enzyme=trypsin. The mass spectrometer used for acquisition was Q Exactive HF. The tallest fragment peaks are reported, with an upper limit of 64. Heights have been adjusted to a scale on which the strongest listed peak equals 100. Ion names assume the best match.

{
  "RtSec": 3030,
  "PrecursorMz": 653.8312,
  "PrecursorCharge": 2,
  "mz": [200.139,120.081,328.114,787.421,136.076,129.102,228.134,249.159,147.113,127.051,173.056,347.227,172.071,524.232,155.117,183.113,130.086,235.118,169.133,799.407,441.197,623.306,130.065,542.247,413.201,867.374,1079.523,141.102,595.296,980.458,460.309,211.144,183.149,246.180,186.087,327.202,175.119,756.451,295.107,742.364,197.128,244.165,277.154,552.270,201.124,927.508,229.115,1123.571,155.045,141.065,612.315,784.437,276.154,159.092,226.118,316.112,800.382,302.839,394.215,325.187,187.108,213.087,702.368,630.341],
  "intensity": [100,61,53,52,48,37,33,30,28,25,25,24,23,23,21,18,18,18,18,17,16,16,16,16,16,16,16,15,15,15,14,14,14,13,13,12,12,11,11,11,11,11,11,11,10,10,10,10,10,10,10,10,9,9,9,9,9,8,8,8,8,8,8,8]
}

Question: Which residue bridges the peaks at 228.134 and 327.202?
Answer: The peaks are 99.068 apart, matching valine (V) with residue mass 99.068.

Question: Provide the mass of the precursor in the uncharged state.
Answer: 1305.648 Da = 2 × (m/z − 1.00728).

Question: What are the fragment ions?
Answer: 147.11 = y1, 276.15 = y2, 552.27 = y4, 623.31 = y5, 867.37 = y7, 980.46 = y8, 1079.52 = y9, 228.13 = b2, 327.20 = b3, 129.10 = y1-H2O, 130.09 = y1-NH3, 200.14 = a2, 316.11 = internal DEA, 120.08 = F immonium

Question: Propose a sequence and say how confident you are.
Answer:
#1 NIVLDEAFEEK: 99%

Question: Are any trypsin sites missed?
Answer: Count: 0.